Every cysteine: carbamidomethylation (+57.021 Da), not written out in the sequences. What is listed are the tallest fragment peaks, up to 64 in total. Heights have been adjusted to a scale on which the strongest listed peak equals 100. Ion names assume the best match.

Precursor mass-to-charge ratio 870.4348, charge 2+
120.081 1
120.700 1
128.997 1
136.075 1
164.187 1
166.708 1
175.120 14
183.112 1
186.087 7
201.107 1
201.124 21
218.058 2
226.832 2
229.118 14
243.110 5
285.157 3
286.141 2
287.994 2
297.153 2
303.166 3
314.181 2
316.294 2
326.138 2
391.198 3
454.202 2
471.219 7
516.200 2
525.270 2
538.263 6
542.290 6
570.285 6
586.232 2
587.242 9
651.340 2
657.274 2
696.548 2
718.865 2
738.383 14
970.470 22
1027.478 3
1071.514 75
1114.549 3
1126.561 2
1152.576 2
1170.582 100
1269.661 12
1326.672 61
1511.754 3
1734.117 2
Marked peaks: 120.081 (immonium F); 175.120 (y1); 186.087 (internal GQ); 201.124 (a2); 229.118 (b2); 243.110 (internal GQG); 285.157 (internal QGV); 286.141 (b3); 391.198 (y3); 454.202 (b5-17); 471.219 (b5); 538.263 (y4); 542.290 (a6); 570.285 (b6); 651.340 (y5); 718.865 (y13-18^2); 738.383 (y6); 970.470 (y8); 1071.514 (y9); 1152.576 (y10-18); 1170.582 (y10); 1269.661 (y11); 1326.672 (y12); 1511.754 (y14)
Matches:
1) DLGQGVVTTMSLFTDR (prob. 0.99)
Precursor mass error: -0.5 ppm | Intensity explained: 88% | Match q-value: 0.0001 | Source protein: ATP-citrate synthase (LOC113505697, A0A7E5WTZ2) | Residues: 470-485 | Protein's organism: Trichoplusia ni

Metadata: Species in the dataset: Spodoptera frugiperda and Trichoplusia ni. Digestion was done with trypsin. These are deconvoluted peaks, so an ion of higher charge, the precursor included, can appear at its 1+ m/z.